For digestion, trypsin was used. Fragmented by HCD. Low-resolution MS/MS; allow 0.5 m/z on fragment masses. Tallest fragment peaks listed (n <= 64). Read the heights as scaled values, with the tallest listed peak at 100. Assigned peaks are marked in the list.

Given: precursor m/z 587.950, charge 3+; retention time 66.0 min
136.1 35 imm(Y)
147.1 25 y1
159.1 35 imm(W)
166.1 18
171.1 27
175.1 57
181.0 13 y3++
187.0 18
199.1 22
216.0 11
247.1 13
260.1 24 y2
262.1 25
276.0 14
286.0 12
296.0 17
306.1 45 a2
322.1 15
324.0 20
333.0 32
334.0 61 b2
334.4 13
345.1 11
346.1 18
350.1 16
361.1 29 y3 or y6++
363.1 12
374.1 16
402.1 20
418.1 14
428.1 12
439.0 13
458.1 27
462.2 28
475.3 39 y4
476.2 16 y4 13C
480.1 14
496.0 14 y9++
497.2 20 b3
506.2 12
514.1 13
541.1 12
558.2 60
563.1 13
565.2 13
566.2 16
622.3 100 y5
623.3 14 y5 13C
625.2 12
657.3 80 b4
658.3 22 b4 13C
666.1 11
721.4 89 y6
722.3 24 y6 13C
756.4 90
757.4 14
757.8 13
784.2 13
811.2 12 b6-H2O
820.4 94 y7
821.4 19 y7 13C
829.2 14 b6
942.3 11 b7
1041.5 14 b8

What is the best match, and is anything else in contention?
FWYC(+57.02)DGIVVM(+15.99)NTLK
Assignment confidence: firm, 99%

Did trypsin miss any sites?
No site was missed.

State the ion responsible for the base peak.
You are looking at y5 at m/z 622.3, which corresponds to the last 5 residues (MNTLK), charge 1+.

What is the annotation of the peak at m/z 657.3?
The ion at m/z 657.3 is b4, corresponding to the first 4 residues (FWYC), charge 1+.

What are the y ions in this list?
y1, y2, y3, y4, y5, y6, y7 and y9.